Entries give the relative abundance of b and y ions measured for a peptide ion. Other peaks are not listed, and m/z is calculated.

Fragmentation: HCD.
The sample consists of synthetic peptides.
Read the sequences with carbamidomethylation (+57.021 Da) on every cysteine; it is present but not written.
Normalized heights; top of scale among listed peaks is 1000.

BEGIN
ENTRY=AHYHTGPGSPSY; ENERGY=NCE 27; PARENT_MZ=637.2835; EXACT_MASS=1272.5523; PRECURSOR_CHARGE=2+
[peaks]
{182.08, 100} y1; {209.10, 200} b2; {269.11, 120} y2; {366.17, 1000} y3; {372.17, 70} b3; {411.19, 20} b8 2+; {453.20, 70} y4; {454.70, 160} b9 2+; {503.23, 100} b10 2+; {509.23, 100} b4;
{510.22, 20} y5; {546.75, 260} b11 2+; {601.76, 80} y11 2+; {607.27, 110} y6; {610.27, 120} b5; {664.29, 80} y7; {667.29, 130} b6; {764.35, 10} b7; {765.34, 50} y8; {821.37, 90} b8;
{902.40, 30} y9; {908.40, 450} b9; {1065.46, 120} y10; {1092.49, 40} b11
END

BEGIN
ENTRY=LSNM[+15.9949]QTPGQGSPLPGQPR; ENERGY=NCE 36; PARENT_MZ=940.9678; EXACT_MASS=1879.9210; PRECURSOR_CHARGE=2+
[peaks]
{175.12, 40} y1; {201.12, 20} b2; {272.17, 210} y2; {315.17, 80} b3; {400.23, 20} y3; {457.25, 40} y4; {462.20, 60} b4; {554.30, 550} y5; {590.26, 10} b5; {595.82, 20} y12 2+;
{667.39, 30} y6; {691.31, 20} b6; {764.44, 250} y7; {851.47, 70} y8; {908.49, 220} y9; {1036.55, 50} y10; {1093.57, 60} y11; {1190.63, 1000} y12; {1291.68, 120} y13; {1419.73, 30} y14
END

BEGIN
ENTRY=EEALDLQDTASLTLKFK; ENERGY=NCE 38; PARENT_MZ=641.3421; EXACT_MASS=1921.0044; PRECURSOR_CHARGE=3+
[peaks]
{147.11, 460} y1; {259.09, 750} b2; {294.18, 1000} y2; {330.13, 290} b3; {375.25, 50} y6 2+; {418.77, 40} y7 2+; {422.28, 880} y3; {443.21, 50} b4; {454.28, 60} y8 2+; {504.81, 70} y9 2+;
{535.36, 510} y4; {558.24, 150} b5; {562.32, 50} y10 2+; {626.35, 80} y11 2+; {636.41, 820} y5; {671.32, 60} b6; {682.89, 70} y12 2+; {749.49, 330} y6; {836.52, 900} y7; {907.56, 560} y8;
{1008.61, 470} y9; {1123.64, 690} y10; {1251.69, 160} y11; {1479.81, 30} y13
END

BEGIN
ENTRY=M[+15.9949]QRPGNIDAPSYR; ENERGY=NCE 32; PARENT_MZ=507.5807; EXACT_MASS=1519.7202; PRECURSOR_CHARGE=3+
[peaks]
{175.12, 80} y1; {216.60, 10} b3 2+; {261.64, 400} y4 2+; {276.10, 40} b2; {293.64, 20} b5 2+; {297.16, 30} y5 2+; {338.18, 40} y2; {350.66, 250} b6 2+; {407.21, 60} b7 2+; {425.21, 230} y3;
{432.20, 130} b3; {464.72, 150} b8 2+; {468.23, 20} y8 2+; {500.24, 20} b9 2+; {522.27, 1000} y4; {545.27, 10} y10 2+; {586.28, 60} b5; {593.30, 660} y5; {623.32, 110} y11 2+; {687.35, 60} y12 2+;
{700.32, 480} b6; {708.33, 590} y6; {813.40, 30} b7; {821.42, 30} y7; {928.43, 80} b8; {935.46, 20} y8; {999.47, 30} b9; {1089.53, 10} y10
END

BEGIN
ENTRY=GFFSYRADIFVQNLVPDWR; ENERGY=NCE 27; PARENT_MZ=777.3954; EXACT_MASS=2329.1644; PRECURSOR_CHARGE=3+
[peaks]
{175.12, 50} y1; {205.10, 40} b2; {287.14, 60} y4 2+; {361.20, 580} y2; {573.28, 1000} y4; {602.79, 70} b10 2+; {652.33, 90} b11 2+; {672.35, 500} y5; {716.36, 110} b12 2+; {758.36, 30} b6;
{773.38, 160} b13 2+; {785.43, 190} y6; {829.92, 230} b14 2+; {899.47, 320} y7; {944.43, 110} b8; {990.01, 40} y16 2+; {1027.53, 210} y8; {1057.51, 290} b9; {1126.60, 60} y9; {1204.58, 420} b10;
{1303.65, 270} b11; {1431.71, 90} b12
END

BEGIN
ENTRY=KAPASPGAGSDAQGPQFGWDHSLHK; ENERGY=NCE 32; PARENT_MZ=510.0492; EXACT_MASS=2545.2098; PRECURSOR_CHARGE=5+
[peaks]
{147.11, 240} y1; {200.14, 160} b2; {228.13, 50} b5 2+; {276.66, 40} b6 2+; {284.17, 210} y2; {297.19, 30} b3; {305.17, 120} b7 2+; {311.18, 70} y5 2+; {327.16, 140} y8 3+; {340.69, 50} b8 2+;
{368.23, 240} b4; {368.69, 30} y6 2+; {369.20, 50} b9 2+; {397.26, 80} y3; {412.72, 50} b10 2+; {451.22, 310} y11 3+; {455.26, 770} b5; {461.73, 80} y7 2+; {470.23, 170} b11 2+; {484.29, 190} y4;
{490.24, 250} y8 2+; {505.75, 80} b12 2+; {563.78, 420} y9 2+; {598.29, 30} b14 2+; {609.34, 610} b7; {621.35, 320} y5; {627.80, 100} y10 2+; {676.33, 550} y11 2+; {680.37, 160} b8; {697.99, 50} y20 3+;
{704.84, 1000} y12 2+; {736.37, 190} y6; {737.39, 170} b9; {768.87, 30} y13 2+; {804.39, 100} y14 2+; {824.43, 30} b10; {861.90, 50} y15 2+; {905.42, 40} y16 2+; {922.45, 120} y7; {933.93, 30} y17 2+;
{939.45, 200} b11; {979.47, 410} y8; {1010.49, 30} b12; {1125.52, 40} y22 2+; {1126.54, 350} y9; {1254.60, 30} y10; {1408.68, 30} y12
END

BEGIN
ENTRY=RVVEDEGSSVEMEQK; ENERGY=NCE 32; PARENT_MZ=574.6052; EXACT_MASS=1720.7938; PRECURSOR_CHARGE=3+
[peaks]
{147.11, 170} y1; {256.18, 40} b2; {275.17, 270} y2; {300.16, 40} b5 2+; {355.25, 280} b3; {364.68, 80} b6 2+; {382.19, 60} y6 2+; {393.19, 120} b7 2+; {404.21, 160} y3; {480.23, 20} b9 2+;
{484.29, 350} b4; {535.25, 440} y4; {599.31, 970} b5; {664.30, 1000} y5; {728.36, 400} b6; {763.37, 410} y6; {785.38, 550} b7; {850.40, 420} y7; {872.41, 230} b8; {937.43, 130} y8;
{959.44, 280} b9; {994.45, 120} y9; {1058.51, 40} b10; {1187.55, 60} b11; {1447.64, 20} b13
END

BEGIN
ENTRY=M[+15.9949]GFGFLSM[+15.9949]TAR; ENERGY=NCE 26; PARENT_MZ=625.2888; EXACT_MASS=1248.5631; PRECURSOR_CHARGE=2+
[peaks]
{175.12, 120} y1; {205.06, 440} b2; {246.16, 40} y2; {347.20, 100} y3; {347.68, 10} y6 2+; {352.13, 560} b3; {409.15, 140} b4; {421.22, 30} y7 2+; {449.73, 20} y8 2+; {494.24, 110} y4;
{523.26, 80} y9 2+; {556.22, 120} b5; {581.27, 940} y5; {669.31, 110} b6; {694.36, 530} y6; {841.42, 320} y7; {898.45, 1000} y8; {1045.51, 210} y9; {1102.54, 110} y10
END

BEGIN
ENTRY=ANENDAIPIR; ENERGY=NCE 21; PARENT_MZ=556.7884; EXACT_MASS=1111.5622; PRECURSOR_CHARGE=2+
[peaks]
{175.12, 70} y1; {186.09, 160} b2; {288.20, 20} y2; {315.13, 80} b3; {385.26, 1000} y3; {429.17, 30} b4; {464.25, 60} y8 2+; {498.34, 130} y4; {521.27, 60} y9 2+; {544.20, 60} b5;
{569.38, 110} y5; {615.24, 50} b6; {684.40, 80} y6; {728.32, 200} b7; {798.45, 150} y7; {927.49, 170} y8
END

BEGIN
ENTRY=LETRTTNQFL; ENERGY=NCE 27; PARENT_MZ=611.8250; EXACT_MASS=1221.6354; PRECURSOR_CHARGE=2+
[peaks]
{132.10, 90} y1; {243.13, 180} b2; {279.17, 430} y2; {344.18, 10} b3; {408.71, 70} b7 2+; {472.74, 570} b8 2+; {490.76, 20} y8 2+; {500.28, 50} b4; {521.27, 10} y4; {546.28, 210} b9 2+;
{601.33, 40} b5; {702.38, 170} b6; {816.42, 250} b7; {879.47, 20} y7; {944.48, 1000} b8; {980.52, 170} y8; {1091.55, 110} b9; {1109.56, 40} y9
END

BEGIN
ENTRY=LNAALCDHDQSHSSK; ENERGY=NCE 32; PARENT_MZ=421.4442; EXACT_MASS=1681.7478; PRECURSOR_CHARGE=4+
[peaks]
{147.11, 200} y1; {228.13, 280} b2; {229.62, 50} y4 2+; {234.14, 250} y2; {299.17, 40} b3; {321.18, 370} y3; {394.68, 30} y7 2+; {400.83, 120} y10 3+; {438.52, 210} y11 3+; {458.24, 100} y4;
{463.21, 300} y8 2+; {520.72, 260} y9 2+; {545.27, 160} y5; {600.74, 1000} y10 2+; {657.28, 820} y11 2+; {673.33, 160} y6; {692.80, 370} y12 2+; {728.32, 60} y13 2+; {788.35, 240} y7; {925.41, 170} y8;
{1040.44, 120} y9; {1200.47, 50} y10
END